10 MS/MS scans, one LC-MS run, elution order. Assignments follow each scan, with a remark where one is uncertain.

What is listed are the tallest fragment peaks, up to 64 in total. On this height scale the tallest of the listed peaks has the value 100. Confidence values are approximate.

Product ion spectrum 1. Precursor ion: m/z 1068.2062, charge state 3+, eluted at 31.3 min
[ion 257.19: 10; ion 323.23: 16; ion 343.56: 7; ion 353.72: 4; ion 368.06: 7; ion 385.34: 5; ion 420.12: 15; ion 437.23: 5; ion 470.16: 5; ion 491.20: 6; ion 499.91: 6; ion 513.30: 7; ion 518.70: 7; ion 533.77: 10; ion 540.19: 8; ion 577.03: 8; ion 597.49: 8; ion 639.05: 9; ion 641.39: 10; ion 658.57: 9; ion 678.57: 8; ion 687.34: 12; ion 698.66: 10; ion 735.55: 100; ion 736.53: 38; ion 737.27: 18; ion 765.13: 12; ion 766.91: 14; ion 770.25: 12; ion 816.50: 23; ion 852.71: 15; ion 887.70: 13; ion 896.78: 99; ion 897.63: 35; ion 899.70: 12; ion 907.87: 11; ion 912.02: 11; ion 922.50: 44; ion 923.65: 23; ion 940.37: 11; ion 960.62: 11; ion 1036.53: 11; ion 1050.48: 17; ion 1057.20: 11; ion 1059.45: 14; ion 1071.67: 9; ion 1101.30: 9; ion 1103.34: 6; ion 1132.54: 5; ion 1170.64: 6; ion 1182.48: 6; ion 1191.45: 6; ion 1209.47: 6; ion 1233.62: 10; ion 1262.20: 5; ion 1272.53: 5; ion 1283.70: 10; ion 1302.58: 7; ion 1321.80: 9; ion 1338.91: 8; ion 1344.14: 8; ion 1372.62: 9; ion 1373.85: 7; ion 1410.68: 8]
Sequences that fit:
  QQQQQQQQQQQPPQPPPQPSQPQPGALR selected as M+2 (75%)
Assigned peaks: 1050.48 -> y10; 1372.62 -> y13; 735.55 -> y14^2; 896.78 -> y17^2; 960.62 -> y18^2; 887.70 -> y17-H2O^2; 368.06 -> b3-NH3; 641.39 -> y6 or b5

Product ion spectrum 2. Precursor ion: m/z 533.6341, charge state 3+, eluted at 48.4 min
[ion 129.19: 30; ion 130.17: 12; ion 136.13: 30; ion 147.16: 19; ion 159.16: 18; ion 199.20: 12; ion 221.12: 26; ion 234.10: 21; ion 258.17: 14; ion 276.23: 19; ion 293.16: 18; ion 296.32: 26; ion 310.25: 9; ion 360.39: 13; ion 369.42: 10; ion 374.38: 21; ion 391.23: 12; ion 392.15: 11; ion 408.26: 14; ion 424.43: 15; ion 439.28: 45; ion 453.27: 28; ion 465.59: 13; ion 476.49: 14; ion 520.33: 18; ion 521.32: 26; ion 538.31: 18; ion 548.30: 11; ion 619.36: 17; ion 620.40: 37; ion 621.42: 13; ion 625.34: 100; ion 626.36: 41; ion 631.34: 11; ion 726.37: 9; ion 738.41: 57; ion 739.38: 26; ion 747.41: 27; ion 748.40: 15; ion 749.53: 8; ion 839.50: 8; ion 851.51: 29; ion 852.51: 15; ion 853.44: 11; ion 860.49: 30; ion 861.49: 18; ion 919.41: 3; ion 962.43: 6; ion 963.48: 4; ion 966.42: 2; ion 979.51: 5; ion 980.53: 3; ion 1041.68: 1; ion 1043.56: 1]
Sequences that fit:
  VKEYVQLISVYEK selected as M+1 (99%)
Elemental formula: C75H120N16O22 | Explained intensity: 64% | Bond coverage: 9 of 12 | Protein's organism: Mus musculus
Assigned peaks: 147.16 -> y1; 276.23 -> y2; 439.28 -> y3; 538.31 -> y4; 625.34 -> y5; 738.41 -> y6; 851.51 -> y7; 979.51 -> y8; 520.33 -> b4; 619.36 -> b5; 310.25 -> b5^2; 747.41 -> b6; 374.38 -> b6^2; 860.49 -> b7; 726.37 -> b12^2; 129.19 -> y1-H2O; 258.17 -> y2-H2O; 521.32 -> y4-NH3; 962.43 -> y8-NH3; 1043.56 -> b9-NH3; 136.13 -> imm(Y); 626.36 -> y5 isotope; 739.38 -> y6 isotope; 748.40 -> b6 isotope; 852.51 -> y7 isotope; 861.49 -> b7 isotope; 963.48 -> y8-NH3 isotope; 980.53 -> y8 isotope

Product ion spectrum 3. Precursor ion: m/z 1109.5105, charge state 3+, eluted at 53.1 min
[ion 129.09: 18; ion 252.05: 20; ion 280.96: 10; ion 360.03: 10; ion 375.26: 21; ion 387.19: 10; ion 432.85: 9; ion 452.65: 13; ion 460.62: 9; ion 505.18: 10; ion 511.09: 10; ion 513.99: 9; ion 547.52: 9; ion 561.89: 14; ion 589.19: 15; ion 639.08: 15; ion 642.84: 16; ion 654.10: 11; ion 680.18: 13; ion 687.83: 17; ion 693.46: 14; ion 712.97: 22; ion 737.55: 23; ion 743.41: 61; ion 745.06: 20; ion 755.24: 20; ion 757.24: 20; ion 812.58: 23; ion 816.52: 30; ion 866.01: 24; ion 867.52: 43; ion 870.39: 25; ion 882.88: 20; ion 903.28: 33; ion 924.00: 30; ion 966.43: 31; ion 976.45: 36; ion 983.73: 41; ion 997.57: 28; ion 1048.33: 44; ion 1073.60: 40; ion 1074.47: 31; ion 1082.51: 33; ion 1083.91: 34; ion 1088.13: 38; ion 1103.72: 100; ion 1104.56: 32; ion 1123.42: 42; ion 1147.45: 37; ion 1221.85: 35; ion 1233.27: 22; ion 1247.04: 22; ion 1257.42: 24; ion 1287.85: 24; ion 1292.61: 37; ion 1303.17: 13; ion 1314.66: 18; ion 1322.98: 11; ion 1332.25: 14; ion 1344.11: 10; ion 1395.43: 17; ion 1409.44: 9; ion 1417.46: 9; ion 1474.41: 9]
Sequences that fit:
  NHEEEMLALRGQTGGDVNVEM[+15.9949]DAAPGVDLSR (25%)
  NHEEEMN[+0.9840]ALRGQVGGDVNVEM[+15.9949]DAAPGVDLSR (20%)
  NHEEEMNALRGQVGGDVN[+0.9840]VEM[+15.9949]DAAPGVDLSR (15%)
  NHEEEMNALRGQVGGDVNVEM[+15.9949]DAAPGVDLSR selected as M+1 (5%)
Assigned peaks for the first candidate: 375.26 -> y3; 589.19 -> y5; 743.41 -> y7; 1147.45 -> y11; 1409.44 -> y27^2; 252.05 -> b2; 755.24 -> b13^2; 812.58 -> b15^2; 870.39 -> b16^2; 976.45 -> b18^2; 1221.85 -> b22^2; 1257.42 -> b23^2; 1292.61 -> b24^2; 1332.25 -> b25-H2O^2; 639.08 -> b5 or y12^2; 1103.72 -> parent-H2O^3

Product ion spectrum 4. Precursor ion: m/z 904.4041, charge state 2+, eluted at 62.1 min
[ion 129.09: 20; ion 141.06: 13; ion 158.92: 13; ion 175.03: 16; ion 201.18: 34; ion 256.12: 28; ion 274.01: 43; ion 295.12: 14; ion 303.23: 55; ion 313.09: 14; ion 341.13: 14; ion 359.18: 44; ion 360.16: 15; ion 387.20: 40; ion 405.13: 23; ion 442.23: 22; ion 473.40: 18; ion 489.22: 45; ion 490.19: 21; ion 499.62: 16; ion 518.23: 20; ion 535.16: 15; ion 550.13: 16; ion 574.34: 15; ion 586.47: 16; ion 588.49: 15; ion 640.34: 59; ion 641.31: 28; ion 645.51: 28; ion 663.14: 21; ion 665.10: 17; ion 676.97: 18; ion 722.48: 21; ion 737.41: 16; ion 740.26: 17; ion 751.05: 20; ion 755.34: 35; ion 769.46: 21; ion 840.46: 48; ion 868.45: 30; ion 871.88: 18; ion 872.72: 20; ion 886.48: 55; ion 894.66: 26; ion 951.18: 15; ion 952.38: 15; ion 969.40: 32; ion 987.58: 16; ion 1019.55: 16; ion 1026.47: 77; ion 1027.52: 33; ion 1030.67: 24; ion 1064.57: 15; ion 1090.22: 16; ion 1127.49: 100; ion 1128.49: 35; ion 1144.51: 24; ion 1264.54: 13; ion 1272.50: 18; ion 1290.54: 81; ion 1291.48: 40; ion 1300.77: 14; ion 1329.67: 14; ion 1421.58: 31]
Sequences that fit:
  GTDIMYTGTLDC[+47.9847]WRK (40%)
Assigned peaks: 303.23 -> y2; 489.22 -> y3; 640.34 -> y4; 755.34 -> y5; 868.45 -> y6; 969.40 -> y7; 1026.47 -> y8; 1127.49 -> y9; 1290.54 -> y10; 1421.58 -> y11; 274.01 -> b3; 387.20 -> b4; 518.23 -> b5; 129.09 -> y1-H2O; 141.06 -> b2-H2O; 256.12 -> b3-H2O; 359.18 -> a4; 641.31 -> y4 isotope; 1027.52 -> y8 isotope; 1128.49 -> y9 isotope; 1291.48 -> y10 isotope

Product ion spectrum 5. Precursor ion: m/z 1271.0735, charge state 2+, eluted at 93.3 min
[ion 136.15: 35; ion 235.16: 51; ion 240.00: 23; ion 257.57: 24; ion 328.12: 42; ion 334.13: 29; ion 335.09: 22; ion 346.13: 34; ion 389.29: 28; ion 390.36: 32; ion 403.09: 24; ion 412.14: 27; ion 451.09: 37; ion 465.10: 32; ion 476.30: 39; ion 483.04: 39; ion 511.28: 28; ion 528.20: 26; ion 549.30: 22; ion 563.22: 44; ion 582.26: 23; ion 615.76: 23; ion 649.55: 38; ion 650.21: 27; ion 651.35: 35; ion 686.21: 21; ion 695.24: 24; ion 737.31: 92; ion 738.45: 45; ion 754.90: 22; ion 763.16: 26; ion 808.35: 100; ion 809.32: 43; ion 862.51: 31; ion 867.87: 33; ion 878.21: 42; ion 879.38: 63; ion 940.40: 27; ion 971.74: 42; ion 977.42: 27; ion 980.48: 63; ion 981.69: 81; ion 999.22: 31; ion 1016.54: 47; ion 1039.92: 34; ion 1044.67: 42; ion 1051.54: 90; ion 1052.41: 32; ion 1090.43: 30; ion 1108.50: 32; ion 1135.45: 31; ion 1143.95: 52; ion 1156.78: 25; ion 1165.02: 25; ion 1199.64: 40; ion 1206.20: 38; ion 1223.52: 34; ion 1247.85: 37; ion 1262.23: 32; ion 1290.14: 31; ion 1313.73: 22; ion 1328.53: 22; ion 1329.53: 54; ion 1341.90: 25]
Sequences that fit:
  LC[+31.9898]YVALDFEQEM[+15.9949]ATAASSSSLEK (40%)
Assigned peaks: 389.29 -> y3; 476.30 -> y4; 563.22 -> y5; 650.21 -> y6; 737.31 -> y7; 808.35 -> y8; 879.38 -> y9; 980.48 -> y10; 1051.54 -> y11; 412.14 -> b3; 511.28 -> b4; 582.26 -> b5; 695.24 -> b6; 940.40 -> b8-NH3; 1262.23 -> parent-H2O^2; 136.15 -> imm(Y); 738.45 -> y7 isotope; 809.32 -> y8 isotope; 1052.41 -> y11 isotope

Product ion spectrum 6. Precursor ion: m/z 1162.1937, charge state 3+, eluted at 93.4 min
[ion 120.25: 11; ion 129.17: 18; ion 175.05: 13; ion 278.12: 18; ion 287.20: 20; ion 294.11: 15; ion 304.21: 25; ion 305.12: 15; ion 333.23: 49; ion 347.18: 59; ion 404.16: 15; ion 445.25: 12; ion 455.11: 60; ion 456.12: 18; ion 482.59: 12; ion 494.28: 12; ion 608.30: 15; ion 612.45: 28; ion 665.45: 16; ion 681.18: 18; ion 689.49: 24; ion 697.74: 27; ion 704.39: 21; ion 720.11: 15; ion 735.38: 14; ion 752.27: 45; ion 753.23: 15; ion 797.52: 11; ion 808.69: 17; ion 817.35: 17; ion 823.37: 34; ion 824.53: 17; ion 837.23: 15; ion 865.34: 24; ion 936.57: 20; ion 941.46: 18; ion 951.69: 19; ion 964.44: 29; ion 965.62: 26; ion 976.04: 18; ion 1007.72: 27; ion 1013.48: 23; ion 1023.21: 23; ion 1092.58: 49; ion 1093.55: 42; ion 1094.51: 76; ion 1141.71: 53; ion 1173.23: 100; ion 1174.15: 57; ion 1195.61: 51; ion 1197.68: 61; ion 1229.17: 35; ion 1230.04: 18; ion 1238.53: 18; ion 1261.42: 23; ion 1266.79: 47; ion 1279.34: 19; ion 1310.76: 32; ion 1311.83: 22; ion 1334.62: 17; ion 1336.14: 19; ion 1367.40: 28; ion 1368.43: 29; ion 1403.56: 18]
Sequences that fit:
  FRCPEALFQPSFLGMESC[+47.9847]GIHETTFNSIM[+15.9949]K (25%)
  FRC[+47.9847]PEALFQPSFLGMESCGIHETTFNSIM[+15.9949]K (5%)
The doubt is over which residue is modified.
Assigned peaks for the first candidate: 294.11 -> y2; 494.28 -> y4; 608.30 -> y5; 612.45 -> y10^2; 1261.42 -> y22^2; 1334.62 -> y23^2; 951.69 -> y25^3; 304.21 -> b2; 704.39 -> b6; 817.35 -> b7; 964.44 -> b8; 1092.58 -> b9; 797.52 -> b14^2; 129.17 -> y1-H2O; 287.20 -> b2-NH3; 936.57 -> a8; 120.25 -> imm(F); 1093.55 -> b9 isotope

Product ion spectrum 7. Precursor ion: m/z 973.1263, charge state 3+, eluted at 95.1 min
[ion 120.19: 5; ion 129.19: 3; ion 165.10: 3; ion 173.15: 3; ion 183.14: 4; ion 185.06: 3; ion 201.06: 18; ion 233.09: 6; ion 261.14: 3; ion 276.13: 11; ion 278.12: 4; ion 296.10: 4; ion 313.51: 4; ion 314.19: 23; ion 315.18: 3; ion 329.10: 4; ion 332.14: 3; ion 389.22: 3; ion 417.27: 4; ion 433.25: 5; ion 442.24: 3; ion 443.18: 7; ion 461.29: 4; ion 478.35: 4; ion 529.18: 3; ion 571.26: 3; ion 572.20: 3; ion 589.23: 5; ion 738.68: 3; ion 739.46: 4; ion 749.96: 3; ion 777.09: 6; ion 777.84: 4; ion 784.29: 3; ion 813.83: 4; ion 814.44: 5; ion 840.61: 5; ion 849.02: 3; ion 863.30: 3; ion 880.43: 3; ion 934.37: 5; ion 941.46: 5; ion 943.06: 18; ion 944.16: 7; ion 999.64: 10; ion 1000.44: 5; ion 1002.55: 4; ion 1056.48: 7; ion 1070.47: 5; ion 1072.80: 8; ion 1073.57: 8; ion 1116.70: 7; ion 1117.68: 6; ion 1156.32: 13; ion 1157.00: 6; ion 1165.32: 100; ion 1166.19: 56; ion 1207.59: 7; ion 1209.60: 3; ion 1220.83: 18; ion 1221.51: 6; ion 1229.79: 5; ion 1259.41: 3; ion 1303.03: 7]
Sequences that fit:
  EALFQPSFLGMESCGIHETTFNSIMK (90%)
Assigned peaks: 278.12 -> y2; 478.35 -> y4; 739.46 -> y6; 941.46 -> y8; 1070.47 -> y9; 1207.59 -> y10; 784.29 -> y14^2; 849.02 -> y15^2; 943.06 -> y17^2; 999.64 -> y18^2; 1116.70 -> y20^2; 1165.32 -> y21^2; 201.06 -> b2; 314.19 -> b3; 589.23 -> b5; 1221.51 -> b11; 1220.83 -> b22^2; 261.14 -> y2-NH3; 1156.32 -> y21-H2O^2; 183.14 -> b2-H2O; 296.10 -> b3-H2O; 443.18 -> b4-H2O; 571.26 -> b5-H2O; 173.15 -> a2; 433.25 -> a4; 120.19 -> imm(F)

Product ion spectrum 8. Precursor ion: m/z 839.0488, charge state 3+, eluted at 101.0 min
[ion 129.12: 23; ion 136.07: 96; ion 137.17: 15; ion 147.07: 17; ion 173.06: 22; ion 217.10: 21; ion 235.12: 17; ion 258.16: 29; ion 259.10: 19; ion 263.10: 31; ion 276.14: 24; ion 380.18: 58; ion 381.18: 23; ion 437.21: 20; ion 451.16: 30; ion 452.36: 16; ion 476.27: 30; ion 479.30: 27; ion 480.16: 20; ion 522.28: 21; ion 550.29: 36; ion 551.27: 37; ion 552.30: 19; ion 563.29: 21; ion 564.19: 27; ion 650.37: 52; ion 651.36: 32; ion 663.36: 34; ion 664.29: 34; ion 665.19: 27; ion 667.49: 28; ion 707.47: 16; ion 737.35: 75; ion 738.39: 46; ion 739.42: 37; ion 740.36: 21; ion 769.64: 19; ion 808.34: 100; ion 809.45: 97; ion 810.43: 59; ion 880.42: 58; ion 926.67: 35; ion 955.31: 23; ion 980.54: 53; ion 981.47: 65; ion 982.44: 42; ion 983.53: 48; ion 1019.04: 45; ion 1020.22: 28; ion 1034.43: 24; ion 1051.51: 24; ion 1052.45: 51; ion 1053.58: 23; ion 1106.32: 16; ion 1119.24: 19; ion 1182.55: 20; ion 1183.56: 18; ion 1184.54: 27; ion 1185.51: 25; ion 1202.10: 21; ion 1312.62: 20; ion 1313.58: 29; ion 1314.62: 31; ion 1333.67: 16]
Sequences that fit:
  LCYVALDFEQEMATAASSSSLEK + a sodium ion in place of a proton (+21.982 Da) (site open) (40%)
Assigned peaks: 147.07 -> y1; 276.14 -> y2; 476.27 -> y4; 563.29 -> y5; 650.37 -> y6; 737.35 -> y7; 808.34 -> y8; 980.54 -> y10; 1051.51 -> y11; 926.67 -> y17^2; 983.53 -> y18^2; 1019.04 -> y19^2; 217.10 -> b2; 380.18 -> b3; 479.30 -> b4; 550.29 -> b5; 663.36 -> b6; 129.12 -> y1-H2O; 258.16 -> y2-H2O; 522.28 -> a5; 667.49 -> y13^2 or b11^2; 1182.55 -> y12 or b10; 1333.67 -> y13 or b11; 136.07 -> imm(Y); 738.39 -> y7 isotope

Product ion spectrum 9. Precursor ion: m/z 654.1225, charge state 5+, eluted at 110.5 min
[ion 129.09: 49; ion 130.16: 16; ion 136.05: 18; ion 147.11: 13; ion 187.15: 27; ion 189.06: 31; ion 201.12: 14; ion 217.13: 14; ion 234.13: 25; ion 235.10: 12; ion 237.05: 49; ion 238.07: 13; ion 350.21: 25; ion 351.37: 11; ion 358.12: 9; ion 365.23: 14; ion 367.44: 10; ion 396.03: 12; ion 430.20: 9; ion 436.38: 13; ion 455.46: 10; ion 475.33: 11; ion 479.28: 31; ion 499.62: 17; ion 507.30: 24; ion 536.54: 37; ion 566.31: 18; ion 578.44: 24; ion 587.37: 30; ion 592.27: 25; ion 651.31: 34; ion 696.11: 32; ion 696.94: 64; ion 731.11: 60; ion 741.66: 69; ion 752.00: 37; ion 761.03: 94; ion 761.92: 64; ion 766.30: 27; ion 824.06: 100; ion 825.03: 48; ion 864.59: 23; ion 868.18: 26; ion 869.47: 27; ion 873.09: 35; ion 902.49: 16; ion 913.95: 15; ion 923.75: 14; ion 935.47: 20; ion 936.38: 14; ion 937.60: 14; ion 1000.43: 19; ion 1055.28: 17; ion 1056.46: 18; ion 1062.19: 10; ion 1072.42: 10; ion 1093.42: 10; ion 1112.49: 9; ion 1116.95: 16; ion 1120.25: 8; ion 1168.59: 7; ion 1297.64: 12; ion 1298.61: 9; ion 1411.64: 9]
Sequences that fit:
  VHIEIGPDGRVTGEADVEFATHEEAVAAMSK selected as M+1 (99%)
Elemental formula: C140H221N39O49S | Explained intensity: 45% | Bond coverage: 14 of 30 | Protein's organism: Mus musculus
Assigned peaks: 147.11 -> y1; 234.13 -> y2; 365.23 -> y3; 507.30 -> y5; 935.47 -> y9; 1072.42 -> y10; 761.03 -> y14^2; 868.18 -> y16^2; 237.05 -> b2; 350.21 -> b3; 479.28 -> b4; 592.27 -> b5; 731.11 -> b14^2; 766.30 -> b15^2; 824.06 -> b16^2; 129.09 -> y1-H2O; 217.13 -> y2-NH3; 864.59 -> b17-H2O^2; 587.37 -> b11^2 or y11^2; 873.09 -> y25^3 or b17^2; 1056.46 -> y30^3 or b10-H2O; 936.38 -> y9 isotope

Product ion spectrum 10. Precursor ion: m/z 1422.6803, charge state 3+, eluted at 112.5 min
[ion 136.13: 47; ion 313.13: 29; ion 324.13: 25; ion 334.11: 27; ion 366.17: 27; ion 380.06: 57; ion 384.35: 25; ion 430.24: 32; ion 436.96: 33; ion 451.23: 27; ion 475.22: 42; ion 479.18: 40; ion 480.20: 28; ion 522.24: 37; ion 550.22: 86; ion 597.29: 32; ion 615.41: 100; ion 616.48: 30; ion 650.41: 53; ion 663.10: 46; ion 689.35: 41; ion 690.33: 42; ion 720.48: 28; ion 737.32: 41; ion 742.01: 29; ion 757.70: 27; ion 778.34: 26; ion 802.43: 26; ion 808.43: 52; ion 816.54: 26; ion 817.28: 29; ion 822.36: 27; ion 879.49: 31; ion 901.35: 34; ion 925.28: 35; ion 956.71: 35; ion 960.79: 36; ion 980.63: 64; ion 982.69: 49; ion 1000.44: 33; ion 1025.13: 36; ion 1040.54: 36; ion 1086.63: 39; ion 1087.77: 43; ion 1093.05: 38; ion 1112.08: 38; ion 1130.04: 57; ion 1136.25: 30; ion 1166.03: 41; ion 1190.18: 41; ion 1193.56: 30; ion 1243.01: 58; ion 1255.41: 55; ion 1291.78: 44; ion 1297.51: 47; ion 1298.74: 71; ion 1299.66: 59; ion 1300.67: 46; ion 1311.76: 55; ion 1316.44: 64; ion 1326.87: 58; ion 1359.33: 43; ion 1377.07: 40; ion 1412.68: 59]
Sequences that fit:
  LCYVALDFEQEMATAASSSSLEKSYELPDGQ[+0.9840]VITIGNER (60%)
  LCYVALDFEQEMATAASSSSLEKSYELPDGQVITIGNER selected as M+1 (20%)
The 1 Da shift has two readings: isotope or deamidation.
Assigned peaks for the first candidate: 475.22 -> y4; 689.35 -> y6; 802.43 -> y7; 901.35 -> y8; 1087.77 -> y10; 650.41 -> y12^2; 1412.68 -> y13; 1025.13 -> y18^2; 1255.41 -> y23^2; 1326.87 -> y25^2; 1377.07 -> y26^2; 380.06 -> b3; 479.18 -> b4; 550.22 -> b5; 778.34 -> b7; 925.28 -> b8; 1311.76 -> b11; 757.70 -> b13^2; 451.23 -> y8^2 or a4; 136.13 -> imm(Y)

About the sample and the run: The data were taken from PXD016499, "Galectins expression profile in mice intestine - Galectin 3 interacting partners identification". Sample organism: Mus musculus. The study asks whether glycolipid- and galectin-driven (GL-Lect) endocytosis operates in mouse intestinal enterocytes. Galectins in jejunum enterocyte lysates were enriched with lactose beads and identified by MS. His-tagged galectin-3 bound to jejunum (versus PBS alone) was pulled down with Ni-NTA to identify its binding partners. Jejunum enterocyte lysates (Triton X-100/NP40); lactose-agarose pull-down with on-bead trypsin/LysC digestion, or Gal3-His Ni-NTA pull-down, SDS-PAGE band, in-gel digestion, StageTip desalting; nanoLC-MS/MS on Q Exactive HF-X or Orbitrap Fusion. Experimental condition: strain: C57BL/6; material: jejunum enterocytes. The protease used was trypsin. Fragmented using HCD. Fragment masses are of low resolution, good to about 0.5 m/z.